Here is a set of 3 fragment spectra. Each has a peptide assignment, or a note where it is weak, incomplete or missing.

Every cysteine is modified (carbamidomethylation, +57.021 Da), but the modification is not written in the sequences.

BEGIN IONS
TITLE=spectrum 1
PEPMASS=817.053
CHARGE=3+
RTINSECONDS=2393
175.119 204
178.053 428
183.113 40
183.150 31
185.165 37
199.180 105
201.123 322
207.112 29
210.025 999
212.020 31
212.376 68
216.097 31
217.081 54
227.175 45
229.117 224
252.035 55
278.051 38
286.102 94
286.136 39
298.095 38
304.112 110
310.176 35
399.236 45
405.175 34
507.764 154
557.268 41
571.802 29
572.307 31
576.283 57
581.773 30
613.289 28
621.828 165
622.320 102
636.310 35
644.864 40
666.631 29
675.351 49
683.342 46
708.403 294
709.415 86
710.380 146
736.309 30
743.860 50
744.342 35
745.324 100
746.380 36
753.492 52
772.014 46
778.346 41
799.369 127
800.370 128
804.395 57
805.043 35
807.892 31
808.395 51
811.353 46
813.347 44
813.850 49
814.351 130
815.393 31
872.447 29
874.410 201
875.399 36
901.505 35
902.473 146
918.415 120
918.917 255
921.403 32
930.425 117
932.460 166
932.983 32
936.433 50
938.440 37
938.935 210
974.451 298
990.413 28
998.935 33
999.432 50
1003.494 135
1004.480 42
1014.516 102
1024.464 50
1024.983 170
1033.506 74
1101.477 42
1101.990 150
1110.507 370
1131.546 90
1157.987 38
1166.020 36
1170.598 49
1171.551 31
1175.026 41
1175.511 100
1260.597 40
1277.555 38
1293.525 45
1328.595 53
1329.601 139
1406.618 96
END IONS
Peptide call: VEGNTAENFEDIDKAPEERER with an M+1 precursor
Confidence: high, 99%
Assignments:
  175.119 y1
  815.393 y6
  1014.516 y8
  507.764 y8++
  621.828 y10++
  743.860 y12++
  874.410 y14++
  938.935 y15++
  974.451 y16++
  1024.983 y17++
  1110.507 y19++
  1175.026 y20++
  229.117 b2
  286.136 b3
  930.425 b17++
  808.395 y13-H2O++
  1101.990 y19-NH3++
  1166.020 y20-H2O++
  921.403 b17-H2O++
  201.123 a2

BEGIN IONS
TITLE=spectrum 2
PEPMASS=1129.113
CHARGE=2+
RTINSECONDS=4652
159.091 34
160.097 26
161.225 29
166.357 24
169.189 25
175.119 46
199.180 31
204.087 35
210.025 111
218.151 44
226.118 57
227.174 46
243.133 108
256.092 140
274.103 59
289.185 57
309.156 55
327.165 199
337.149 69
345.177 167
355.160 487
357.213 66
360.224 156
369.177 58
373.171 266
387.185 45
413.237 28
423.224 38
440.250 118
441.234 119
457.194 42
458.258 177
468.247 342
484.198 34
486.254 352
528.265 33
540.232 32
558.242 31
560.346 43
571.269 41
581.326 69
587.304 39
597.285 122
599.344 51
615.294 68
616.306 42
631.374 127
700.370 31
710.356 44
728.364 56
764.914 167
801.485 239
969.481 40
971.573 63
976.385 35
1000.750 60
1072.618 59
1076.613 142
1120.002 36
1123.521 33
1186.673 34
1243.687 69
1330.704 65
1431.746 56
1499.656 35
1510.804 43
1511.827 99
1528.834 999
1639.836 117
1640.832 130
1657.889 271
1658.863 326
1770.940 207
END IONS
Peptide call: EGSVIIEPTSGNTGIGLAAAATVK with an M+1 precursor
Confidence: high, 99%
Assignments:
  560.346 y6
  631.374 y7
  801.485 y9
  971.573 y11
  1072.618 y12
  1186.673 y13
  1243.687 y14
  1528.834 y17
  764.914 y17++
  1657.889 y18
  1770.940 y19
  274.103 b3
  373.171 b4
  486.254 b5
  599.344 b6
  1510.804 y17-H2O
  1511.827 y17-NH3
  1639.836 y18-H2O
  1640.832 y18-NH3
  256.092 b3-H2O
  355.160 b4-H2O
  468.247 b5-H2O
  581.326 b6-H2O
  345.177 a4
  458.258 a5
  199.180 internal II-CO
  227.174 internal II
  243.133 internal IE
  357.213 internal GSVI
  441.234 internal IEPT

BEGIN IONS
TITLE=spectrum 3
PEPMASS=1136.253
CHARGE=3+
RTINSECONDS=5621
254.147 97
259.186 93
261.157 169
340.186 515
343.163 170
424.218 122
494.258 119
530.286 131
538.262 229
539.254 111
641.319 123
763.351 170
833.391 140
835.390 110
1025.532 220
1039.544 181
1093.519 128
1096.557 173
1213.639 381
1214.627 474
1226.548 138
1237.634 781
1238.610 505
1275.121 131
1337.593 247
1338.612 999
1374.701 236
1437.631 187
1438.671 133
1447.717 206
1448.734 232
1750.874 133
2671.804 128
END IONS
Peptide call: TAPELFAQENIDGGLVGGASLKPDFGAIVNYNK with an M+1 precursor
Confidence: low, 55%
Assignments:
  261.157 y2
  424.218 y3
  538.262 y4
  1025.532 y9
  1237.634 y11
  1096.557 y22++
  1447.717 y28++
  1214.627 b11
  494.258 b5-H2O
  641.319 b6-H2O
  340.186 internal PEL
  343.163 internal NID

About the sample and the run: Digestion enzyme: trypsin. The data come from Q Exactive HF.